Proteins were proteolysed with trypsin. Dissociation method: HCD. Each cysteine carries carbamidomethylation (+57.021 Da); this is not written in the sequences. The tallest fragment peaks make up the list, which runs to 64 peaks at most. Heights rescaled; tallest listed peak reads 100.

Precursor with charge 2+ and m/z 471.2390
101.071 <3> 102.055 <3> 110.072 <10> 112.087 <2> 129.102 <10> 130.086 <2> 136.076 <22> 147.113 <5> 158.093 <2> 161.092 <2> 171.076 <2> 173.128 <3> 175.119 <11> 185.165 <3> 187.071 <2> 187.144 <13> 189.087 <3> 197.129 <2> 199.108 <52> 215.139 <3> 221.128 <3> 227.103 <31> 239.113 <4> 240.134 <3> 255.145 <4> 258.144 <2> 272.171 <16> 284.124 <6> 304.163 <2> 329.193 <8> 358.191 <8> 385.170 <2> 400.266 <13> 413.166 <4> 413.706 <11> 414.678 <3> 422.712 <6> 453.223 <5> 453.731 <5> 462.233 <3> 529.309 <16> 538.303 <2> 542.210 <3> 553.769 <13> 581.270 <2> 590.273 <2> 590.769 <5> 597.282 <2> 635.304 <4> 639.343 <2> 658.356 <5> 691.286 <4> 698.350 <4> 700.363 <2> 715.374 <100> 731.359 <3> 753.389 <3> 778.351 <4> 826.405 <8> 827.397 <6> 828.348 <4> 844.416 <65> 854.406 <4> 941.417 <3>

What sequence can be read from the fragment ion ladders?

The neutral mass is 940.463 Da for the 2+ precursor at m/z 471.2390.

With water plus a proton (19.018) as the starting point, the y ladder from the C-terminus reads:
y1 175.119: +156.101 = R
y2 272.171: +97.052 = P
y3 400.266: +128.095 = K
y4 529.309: +129.043 = E
y5 658.356: +129.047 = E
y6 715.374: +57.018 = G
y7 844.416: +129.042 = E
From the final y ion to the full peptide (MH+): 97.05 = P

Start at 1.007 (a proton) and follow the b series from the N-terminus:
b2 227.103: +226.096 = tentatively E + P, order unknown
b3 284.124: +57.021 = G
b4 413.166: +129.042 = E
b5 542.210: +129.044 = E
From the last b ion up to MH+ less water: 381.25 = a stretch that the mass alone does not identify

The sequence assigned to this spectrum is PEGEEKPR, and its computed mass is 940.461 Da.

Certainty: 99%
Ion assignments: y6 (715.37), y7 (844.42), a2 (199.11), b2 (227.10), y4 (529.31), y2 (272.17), y3 (400.27), y1 (175.12), y7-H2O^2+ (413.71), y7-H2O (826.41), y6^2+ (358.19), y7^2+ (422.71), y7-NH3 (827.40), b3 (284.12), y5 (658.36), y2-NH3 (255.15), y6-NH3 (698.35), b4 (413.17), parent-H2O^2+ (462.23), Imm-E (102.06), b5 (542.21), int(EK-H2O) (240.13), Imm-R-NH3 (112.09), int(EG) (187.07), int(EK) (258.14), y1-NH3 (158.09), a4 (385.17)